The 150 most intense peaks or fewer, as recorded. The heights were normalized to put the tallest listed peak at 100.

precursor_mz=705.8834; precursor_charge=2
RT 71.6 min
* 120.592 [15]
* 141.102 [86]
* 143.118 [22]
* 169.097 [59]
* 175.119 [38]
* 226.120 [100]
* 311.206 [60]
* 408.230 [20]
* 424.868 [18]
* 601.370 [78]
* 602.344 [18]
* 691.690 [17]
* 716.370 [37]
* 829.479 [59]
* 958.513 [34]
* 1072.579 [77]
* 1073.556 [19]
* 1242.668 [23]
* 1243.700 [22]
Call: PAGINELDLIAER (prob. 0.99)
Modified residues: none
Formula: C61H103N17O21
Calculated mass: 1409.7514 Da
Backbone bonds with an ion: 7 of 12
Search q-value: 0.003
Source protein: Capsular polysaccharide biosynthesis protein Cps4E (cps4E, A0A0H2UNI5)
Organism: Streptococcus pneumoniae
Precursor neutral mass: 1409.752 Da
Order taken from the database: P1-A2, L7-D8, L9-E12
Annotated peaks:
b3 226.120
a2 141.102
y5 601.370
y9 1072.579
b2 169.097
y7 829.479
y1 175.119
y8 958.513
y11 1242.668

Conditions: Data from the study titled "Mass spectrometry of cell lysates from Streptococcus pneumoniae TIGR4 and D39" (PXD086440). Organisms in this study: Streptococcus pneumoniae TIGR4 and Streptococcus pneumoniae D39. Cell lysates of Streptococcus pneumoniae strains TIGR4, a TIGR4 prp deletion mutant and D39 were fractionated by size-exclusion chromatography to identify an unknown protease. Protein bands from SDS-PAGE of the collected fractions were excised and identified by LC-MS/MS. Digest: trypsin. Instrument: Q Exactive HF, HCD.